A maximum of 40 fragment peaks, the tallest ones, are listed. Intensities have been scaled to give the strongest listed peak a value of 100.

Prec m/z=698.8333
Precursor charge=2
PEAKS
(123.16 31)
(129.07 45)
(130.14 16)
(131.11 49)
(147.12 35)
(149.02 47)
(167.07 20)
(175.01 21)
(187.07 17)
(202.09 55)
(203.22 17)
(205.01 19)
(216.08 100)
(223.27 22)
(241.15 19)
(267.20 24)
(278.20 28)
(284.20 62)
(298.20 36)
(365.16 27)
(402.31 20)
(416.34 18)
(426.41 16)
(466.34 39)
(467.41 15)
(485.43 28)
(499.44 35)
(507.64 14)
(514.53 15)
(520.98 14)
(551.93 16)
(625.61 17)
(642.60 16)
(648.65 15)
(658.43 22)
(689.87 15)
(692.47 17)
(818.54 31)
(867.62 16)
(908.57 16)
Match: M(+15.99)FGHSEIITSMK
ID confidence: 98%
Alternative assignments: none close
Modified residues: oxidation on M1; Error: -0.4 ppm; Backbone bonds with an ion: 9 of 11; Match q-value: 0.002; Species: Homo sapiens; Measured neutral mass: 1395.652 Da
Peak annotations: 147.12 = y1, 278.20 = y2, 365.16 = y3, 466.34 = y4, 692.47 = y6, 908.57 = y8, 551.93 = y10++, 625.61 = y11++, 818.54 = b7, 129.07 = y1-H2O, 267.20 = a2, 689.87 = precursor-H2O++, 467.41 = y4 isotope

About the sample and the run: Sample species: Homo sapiens. Conditions of this sample: strain: U2OS; material: whole cell extract; treatment: paclitaxel (mitotic arrest); dose: 1 µg/ml; time: 18 h; extract: anti-GFP affinity purification, on-bead digest. Digestion protease: trypsin. Mass spectrometer used: Orbitrap Fusion. Fragments were measured at unit resolution, so match them within 0.5 m/z.